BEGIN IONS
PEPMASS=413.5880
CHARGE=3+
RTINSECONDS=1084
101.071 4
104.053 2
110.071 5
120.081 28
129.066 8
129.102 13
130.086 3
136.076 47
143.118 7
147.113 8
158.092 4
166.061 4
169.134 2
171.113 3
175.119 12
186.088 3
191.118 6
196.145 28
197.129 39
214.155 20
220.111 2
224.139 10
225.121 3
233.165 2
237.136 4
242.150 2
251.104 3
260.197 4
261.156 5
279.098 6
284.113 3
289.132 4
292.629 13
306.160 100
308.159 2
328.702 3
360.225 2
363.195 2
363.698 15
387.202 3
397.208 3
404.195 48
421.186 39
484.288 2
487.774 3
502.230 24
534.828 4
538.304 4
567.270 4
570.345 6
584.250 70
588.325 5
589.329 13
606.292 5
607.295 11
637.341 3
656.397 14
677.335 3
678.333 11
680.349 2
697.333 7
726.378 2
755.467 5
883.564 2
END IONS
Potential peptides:
1. VANAKVPEVAIK [90%]
Molecular formula: C56H99N15O16
Monoisotopic mass: 1237.7394 Da
Error: +2.2 ppm
Bond coverage: 7 of 11
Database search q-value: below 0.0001
From protein: Ferredoxin--nitrite reductase (Celly_1972, F0RD93)
Taxon: Cellulophaga lytica
Observed mass: 1237.742 Da
Matched peaks:
656.40	y6
129.10	y1-H2O
147.11	y1
143.12	a2
570.35	y11++
755.47	y7
534.83	y10++
260.20	y2
171.11	b2
130.09	y1-NH3
328.70	y6++
484.29	b5
883.56	y8

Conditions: Species in the dataset: Cellulophaga lytica and Pseudosulfitobacter pseudonitzschiae. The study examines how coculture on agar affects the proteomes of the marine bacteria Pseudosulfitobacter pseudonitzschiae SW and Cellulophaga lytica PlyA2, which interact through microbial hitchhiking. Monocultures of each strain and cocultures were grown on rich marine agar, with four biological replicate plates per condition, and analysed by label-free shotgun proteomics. Digestion was done with trypsin. Spectra were recorded on Orbitrap Exploris 480 using HCD fragmentation.